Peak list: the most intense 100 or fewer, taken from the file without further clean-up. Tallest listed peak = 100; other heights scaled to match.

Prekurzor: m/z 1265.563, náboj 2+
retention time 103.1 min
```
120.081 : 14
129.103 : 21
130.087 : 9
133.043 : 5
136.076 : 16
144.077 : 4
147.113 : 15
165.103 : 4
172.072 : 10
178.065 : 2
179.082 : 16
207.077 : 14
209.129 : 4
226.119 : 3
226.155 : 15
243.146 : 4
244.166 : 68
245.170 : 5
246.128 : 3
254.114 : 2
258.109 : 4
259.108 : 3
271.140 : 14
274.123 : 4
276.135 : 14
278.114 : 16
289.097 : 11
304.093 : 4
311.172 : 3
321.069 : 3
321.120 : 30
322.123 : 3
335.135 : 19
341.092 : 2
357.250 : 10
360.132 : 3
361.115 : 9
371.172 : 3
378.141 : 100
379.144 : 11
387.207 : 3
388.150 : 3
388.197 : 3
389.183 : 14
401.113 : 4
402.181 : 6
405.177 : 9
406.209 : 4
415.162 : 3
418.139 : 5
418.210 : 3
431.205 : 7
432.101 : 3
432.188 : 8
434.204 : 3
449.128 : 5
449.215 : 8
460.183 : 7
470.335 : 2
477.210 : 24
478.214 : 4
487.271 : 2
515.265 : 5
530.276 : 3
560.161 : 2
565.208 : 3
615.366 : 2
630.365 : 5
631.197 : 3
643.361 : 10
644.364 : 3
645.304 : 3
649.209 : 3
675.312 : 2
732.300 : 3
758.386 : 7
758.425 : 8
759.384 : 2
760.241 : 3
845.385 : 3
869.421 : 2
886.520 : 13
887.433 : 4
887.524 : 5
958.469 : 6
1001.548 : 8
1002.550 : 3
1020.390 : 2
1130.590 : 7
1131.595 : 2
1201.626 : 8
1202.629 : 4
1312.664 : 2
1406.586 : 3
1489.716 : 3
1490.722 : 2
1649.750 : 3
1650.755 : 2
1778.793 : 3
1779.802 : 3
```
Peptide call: [+43.0058]-YNGVFQEC[+57.0215]C[+57.0215]QAEDKGAC[+57.0215]LLPK (probable)
Monoisotopic mass: 2529.1087 Da
Explained intensity: 76%
Protein: Albumin (ALB, P02769)
Position in protein: 184-204
What each peak is:
- 120.081: imm(F)
- 129.103: y1-H2O
- 130.087: y1-NH3
- 133.043: imm(C(cam))
- 136.076: imm(Y)
- 144.077: int(NG-CO)
- 147.113: y1
- 172.072: int(NG)
- 179.082: a1
- 207.077: b1
- 226.155: y2-H2O
- 244.166: y2
- 245.170: y2 isotope
- 246.128: int(C[+57.0215]L-CO)
- 258.109: int(QE)
- 271.140: int(NGV)
- 274.123: int(C[+57.0215]L)
- 276.135: int(FQ)
- 289.097: int(C[+57.0215]Q)
- 304.093: b2-NH3
- 321.069: int(C[+57.0215]C[+57.0215])
- 321.120: b2
- 322.123: b2 isotope
- 357.250: y3
- 360.132: b3-H2O
- 361.115: b3-NH3
- 378.141: b3
- 379.144: b3 isotope
- 387.207: int(C[+57.0215]LL)
- 402.181: int(GAC[+57.0215]L)
- 405.177: int(FQE)
- 418.139: int(QEC[+57.0215])
- 418.210: int(NGVF)
- 449.128: int(C[+57.0215]C[+57.0215]Q)
- 449.215: a4
- 460.183: b4-NH3
- 470.335: y4
- 477.210: b4
- 478.214: b4 isotope
- 565.208: int(FQEC[+57.0215])
- 630.365: y5
- 758.425: y7
- 886.520: y8
- 887.524: y8 isotope
- 1001.548: y9
- 1002.550: y9 isotope
- 1130.590: y10
- 1131.595: y10 isotope
- 1201.626: y11
- 1202.629: y11 isotope
- 1312.664: y12-NH3
- 1489.716: y13
- 1490.722: y13 isotope
- 1649.750: y14
- 1650.755: y14 isotope
- 1778.793: y15
- 1779.802: y15 isotope

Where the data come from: Sample species: Mus musculus. The sample: strain: C57BL/6J; material: isolated lung alveolar type 2 cells; genotype: Sftpc I73T knock-in with Emc3 deletion in AT2 cells (I73T/CreERT;Emc3 flox/flox). Cleavage enzyme: trypsin. Instrument: Q Exactive HF, HCD.